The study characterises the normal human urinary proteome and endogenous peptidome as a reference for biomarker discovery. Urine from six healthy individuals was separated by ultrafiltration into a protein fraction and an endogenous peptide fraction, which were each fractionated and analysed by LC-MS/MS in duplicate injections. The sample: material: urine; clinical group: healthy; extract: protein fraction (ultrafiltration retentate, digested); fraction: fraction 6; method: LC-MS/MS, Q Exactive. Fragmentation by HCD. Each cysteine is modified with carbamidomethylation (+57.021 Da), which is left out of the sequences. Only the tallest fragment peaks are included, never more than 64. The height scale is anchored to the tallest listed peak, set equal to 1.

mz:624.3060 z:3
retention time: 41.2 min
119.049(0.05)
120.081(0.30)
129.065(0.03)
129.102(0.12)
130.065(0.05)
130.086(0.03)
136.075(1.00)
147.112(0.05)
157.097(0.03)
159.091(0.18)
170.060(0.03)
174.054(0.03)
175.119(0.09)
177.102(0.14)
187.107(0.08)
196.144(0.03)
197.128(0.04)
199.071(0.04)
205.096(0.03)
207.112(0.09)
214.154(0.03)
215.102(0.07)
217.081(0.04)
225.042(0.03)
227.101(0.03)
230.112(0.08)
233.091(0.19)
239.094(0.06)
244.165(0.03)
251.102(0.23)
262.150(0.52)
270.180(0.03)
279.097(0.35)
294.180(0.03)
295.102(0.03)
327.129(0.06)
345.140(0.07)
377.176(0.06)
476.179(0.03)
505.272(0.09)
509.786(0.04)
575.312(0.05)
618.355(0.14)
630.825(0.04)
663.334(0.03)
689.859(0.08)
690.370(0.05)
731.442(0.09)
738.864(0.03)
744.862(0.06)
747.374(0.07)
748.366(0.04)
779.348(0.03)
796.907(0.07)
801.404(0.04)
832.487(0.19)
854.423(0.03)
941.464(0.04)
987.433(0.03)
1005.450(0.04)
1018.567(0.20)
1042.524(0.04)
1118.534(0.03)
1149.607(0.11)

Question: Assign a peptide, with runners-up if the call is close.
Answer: YDVDTQMWTILKDSR
P(correct): 99%

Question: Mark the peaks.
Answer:
m/z 136.08: imm Y
m/z 159.09: imm W
m/z 175.12: y(1)
m/z 187.11: DV-CO internal
m/z 199.07: DT-H2O internal
m/z 215.10: DV internal
m/z 217.08: DT internal
m/z 230.11: TQ internal
m/z 251.10: a(2)
m/z 262.15: y(2)
m/z 279.10: b(2)
m/z 327.13: DTQ-H2O internal
m/z 345.14: DTQ internal
m/z 377.18: y(3)
m/z 476.18: DTQM internal
m/z 505.27: y(4)
m/z 509.79: y(8)++
m/z 575.31: y(9)++
m/z 618.36: y(5)
m/z 630.83: y(10)-NH3++
m/z 689.86: y(11)++
m/z 731.44: y(6)
m/z 738.86: b(12)-H2O++
m/z 747.37: y(12)++
m/z 796.91: y(13)++
m/z 832.49: y(7)
m/z 854.42: y(14)++
m/z 1018.57: y(8)
m/z 1149.61: y(9)